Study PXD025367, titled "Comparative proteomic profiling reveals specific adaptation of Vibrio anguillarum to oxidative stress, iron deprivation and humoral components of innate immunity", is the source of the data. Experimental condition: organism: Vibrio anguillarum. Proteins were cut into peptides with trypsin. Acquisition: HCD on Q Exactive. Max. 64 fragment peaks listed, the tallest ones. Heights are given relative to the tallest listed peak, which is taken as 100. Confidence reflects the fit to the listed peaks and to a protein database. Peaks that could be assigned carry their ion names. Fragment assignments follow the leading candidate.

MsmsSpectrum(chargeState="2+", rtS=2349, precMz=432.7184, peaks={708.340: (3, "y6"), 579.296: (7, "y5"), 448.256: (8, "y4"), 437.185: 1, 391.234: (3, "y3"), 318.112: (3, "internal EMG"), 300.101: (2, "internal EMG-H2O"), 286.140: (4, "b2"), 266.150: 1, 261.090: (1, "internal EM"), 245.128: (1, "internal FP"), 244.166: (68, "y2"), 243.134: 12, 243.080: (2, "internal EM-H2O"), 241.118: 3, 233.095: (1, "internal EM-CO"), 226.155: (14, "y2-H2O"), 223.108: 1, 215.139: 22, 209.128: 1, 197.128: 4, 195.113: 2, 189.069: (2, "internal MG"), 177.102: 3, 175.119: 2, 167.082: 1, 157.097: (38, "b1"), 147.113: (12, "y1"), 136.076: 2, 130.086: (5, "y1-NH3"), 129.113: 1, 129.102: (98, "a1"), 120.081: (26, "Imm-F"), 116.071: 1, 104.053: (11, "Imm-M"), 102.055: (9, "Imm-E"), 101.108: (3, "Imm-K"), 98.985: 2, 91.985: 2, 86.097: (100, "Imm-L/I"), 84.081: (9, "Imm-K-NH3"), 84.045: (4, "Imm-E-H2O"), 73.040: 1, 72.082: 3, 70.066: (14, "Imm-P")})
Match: (+43.01)-LEMGFPK 0.90
Modified residues: carbamylation on the N-terminus
Explained intensity: 87%
Bonds covered: 6 of 6
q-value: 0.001
Observed mass: 863.422 Da
Order not shown by the fragments: none